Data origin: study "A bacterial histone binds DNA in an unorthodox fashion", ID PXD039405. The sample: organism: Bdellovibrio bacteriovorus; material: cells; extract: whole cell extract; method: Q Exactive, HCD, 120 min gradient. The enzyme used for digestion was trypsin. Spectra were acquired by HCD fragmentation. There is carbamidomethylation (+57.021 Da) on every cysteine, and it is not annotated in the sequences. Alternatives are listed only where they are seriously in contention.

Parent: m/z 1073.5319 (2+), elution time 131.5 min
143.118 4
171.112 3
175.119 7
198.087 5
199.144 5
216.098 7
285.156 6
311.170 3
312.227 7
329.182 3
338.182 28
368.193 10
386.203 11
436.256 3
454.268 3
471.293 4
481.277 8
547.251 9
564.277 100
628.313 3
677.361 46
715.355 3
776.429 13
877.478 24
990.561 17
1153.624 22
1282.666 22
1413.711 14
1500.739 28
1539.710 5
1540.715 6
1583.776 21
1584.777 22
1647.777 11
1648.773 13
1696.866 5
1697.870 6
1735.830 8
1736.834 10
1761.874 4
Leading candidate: GINTLM[Oxidation]SMEYLTVIPEYR
Posterior probability: 0.99
Alternatives: none
Elemental formula: C95H152N22O30S2
Calculated monoisotopic mass: 2145.0486 Da
Matched intensity: 89%
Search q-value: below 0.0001
Taxon: Bdellovibrio bacteriovorus
Measured neutral mass: 2145.049 Da
Fragment ions: 564.277: y4, 677.361: y5, 338.182: y2, 1500.739: y12, 877.478: y7, 1282.666: y10, 1153.624: y9, 1584.777: y13-CH4SO isotope, 1583.776: y13-CH4SO, 990.561: y8, 1413.711: y11, 1648.773: y13 isotope, 776.429: y6, 1647.777: y13, 386.203: b4, 368.193: b4-H2O, 547.251: y4-NH3, 481.277: b5-H2O, 175.119: y1, 216.098: int. NT, 1697.870: y14-CH4SO isotope, 285.156: b3, 1696.866: y14-CH4SO, 198.087: int. NT-H2O, 143.118: a2, 311.170: int. INT-H2O, 329.182: int. INT, 171.112: b2, 628.313: b6-H2O